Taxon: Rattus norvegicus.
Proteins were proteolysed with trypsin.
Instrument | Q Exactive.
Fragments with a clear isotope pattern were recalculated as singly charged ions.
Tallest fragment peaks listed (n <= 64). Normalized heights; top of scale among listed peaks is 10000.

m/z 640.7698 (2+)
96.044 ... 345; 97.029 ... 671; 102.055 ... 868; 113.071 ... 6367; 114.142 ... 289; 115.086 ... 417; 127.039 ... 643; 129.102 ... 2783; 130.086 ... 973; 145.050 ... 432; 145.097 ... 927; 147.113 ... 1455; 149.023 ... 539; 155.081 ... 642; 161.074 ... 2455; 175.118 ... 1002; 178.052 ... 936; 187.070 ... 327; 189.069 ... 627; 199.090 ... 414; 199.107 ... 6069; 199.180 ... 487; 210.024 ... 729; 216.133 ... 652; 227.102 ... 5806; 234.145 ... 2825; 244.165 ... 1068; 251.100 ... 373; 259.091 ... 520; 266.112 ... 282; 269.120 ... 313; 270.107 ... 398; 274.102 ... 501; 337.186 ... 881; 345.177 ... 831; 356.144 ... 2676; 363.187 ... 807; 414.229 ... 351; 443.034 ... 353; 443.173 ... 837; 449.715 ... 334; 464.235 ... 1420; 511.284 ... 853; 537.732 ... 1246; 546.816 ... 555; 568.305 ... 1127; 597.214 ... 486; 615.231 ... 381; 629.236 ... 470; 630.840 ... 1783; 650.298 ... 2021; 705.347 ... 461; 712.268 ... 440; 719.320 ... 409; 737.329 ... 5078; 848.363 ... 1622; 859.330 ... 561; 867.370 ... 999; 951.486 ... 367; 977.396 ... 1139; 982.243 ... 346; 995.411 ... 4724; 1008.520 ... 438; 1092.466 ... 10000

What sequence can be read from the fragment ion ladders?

The precursor, m/z 640.7698 with charge state 2+, has neutral mass 1279.525 Da.

Here is the y series, read from the C-terminus and starting from water plus a proton (19.018):
y1 147.113: +128.095 = K
y2 234.145: +87.032 = S
y3 363.187: +129.042 = E
y4 464.235: +101.048 = T
y(n) 650.298: +186.063 = a gap, perhaps W, or A + D, or E + G
y(n) 737.329: +87.031 = S
y(n) 995.411: +258.082 = maybe E + E
y(n) 1092.466: +97.055 = P
Mass difference, last y ion to MH+: 188.07 = a gap, perhaps G + M, or S + T

Reading, N- to C-terminus: <gap 188.07>P<gap 258.082>S<gap 186.063>TESK (unresolved stretches are given as masses).

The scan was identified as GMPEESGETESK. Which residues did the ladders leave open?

- GM: calculated 188.062, observed 188.07
- EE: calculated 258.085, observed 258.082
- GE: calculated 186.064, observed 186.063
Total: 1279.524 Da calculated, 1279.525 Da from the precursor.

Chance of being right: 99%
Fragment matches: Imm-E = 102.055 | y1-H2O = 129.102 | y1-NH3 = 130.086 | y1 = 147.113 | a2 = 161.074 | int GE = 187.070 | b2 = 189.069 | int PE-CO = 199.107 | y2-H2O = 216.133 | int PE = 227.102 | y2 = 234.145 | int EE = 259.091 | int ESG = 274.102 | y3-H2O = 345.177 | int PEE = 356.144 | y3 = 363.187 | int PEES = 443.173 | y4 = 464.235 | y10-H2O^2 = 537.732 | int PEESGE = 629.236 | y6 = 650.298 | y7-H2O = 719.320 | y7 = 737.329 | y8-H2O = 848.363 | y9-H2O = 977.396 | y9 = 995.411 | y10 = 1092.466